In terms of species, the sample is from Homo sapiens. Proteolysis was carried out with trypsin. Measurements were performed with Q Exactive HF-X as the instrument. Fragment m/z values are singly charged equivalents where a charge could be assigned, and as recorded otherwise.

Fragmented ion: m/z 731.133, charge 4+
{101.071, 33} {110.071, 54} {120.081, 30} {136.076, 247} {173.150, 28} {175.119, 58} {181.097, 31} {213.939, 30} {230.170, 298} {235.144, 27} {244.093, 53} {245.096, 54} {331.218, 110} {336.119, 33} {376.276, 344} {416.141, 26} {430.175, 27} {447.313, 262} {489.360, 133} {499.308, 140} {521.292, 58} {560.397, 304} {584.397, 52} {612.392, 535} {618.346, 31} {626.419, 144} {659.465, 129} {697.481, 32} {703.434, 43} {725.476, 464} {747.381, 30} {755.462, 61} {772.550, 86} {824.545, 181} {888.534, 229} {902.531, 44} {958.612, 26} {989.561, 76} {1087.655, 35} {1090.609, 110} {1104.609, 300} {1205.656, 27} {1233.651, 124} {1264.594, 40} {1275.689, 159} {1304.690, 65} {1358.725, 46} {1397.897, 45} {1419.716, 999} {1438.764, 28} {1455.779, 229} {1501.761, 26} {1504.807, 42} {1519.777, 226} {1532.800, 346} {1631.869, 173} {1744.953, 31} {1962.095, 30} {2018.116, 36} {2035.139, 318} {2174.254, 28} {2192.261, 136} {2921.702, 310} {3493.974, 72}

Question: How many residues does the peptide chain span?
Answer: Its length is 22 residues.

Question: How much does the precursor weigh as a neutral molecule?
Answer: 2920.503 Da, the result of (m/z minus 1.00728) times 4.

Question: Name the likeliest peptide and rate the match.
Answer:
1) [TMT6plex]-TPALIVYGDQDPM[Oxidation]GQTSFEHLK[TMT6plex], probability 0.99

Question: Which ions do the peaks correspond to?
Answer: b4 (612.392), b5 (725.476), y1 (376.276), whole tag (230.170), immonium Y (136.076), y11-CH4SO (1455.779), y11 (1519.777), b6 (824.545), y9 (1275.689), y3 (626.419), b3 (499.308), y2 (489.360), y7 (1090.609), b1 (331.218), y6 (989.561), y4 (755.462), immonium H (110.071), a4 (584.397), y10-CH4SO (1358.725), y5 (902.531), immonium Q (101.071), internal-YGD (336.119), a5 (697.481), immonium F (120.081), internal-PM[Oxidation]GQ (430.175), y11-H2O (1501.761), internal-GDQD (416.141)

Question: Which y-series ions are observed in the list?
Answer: y1, y2, y3, y4, y5, y6, y7, y9 and y11.

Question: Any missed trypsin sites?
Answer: Zero.

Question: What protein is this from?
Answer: Putative protein-lysine deacylase ABHD14B (ABHD14B, Q96IU4), residues 152 to 173.

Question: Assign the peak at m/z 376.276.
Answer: m/z: 376.276 | Ion: y1 | Description: the last residue (K), charge 1+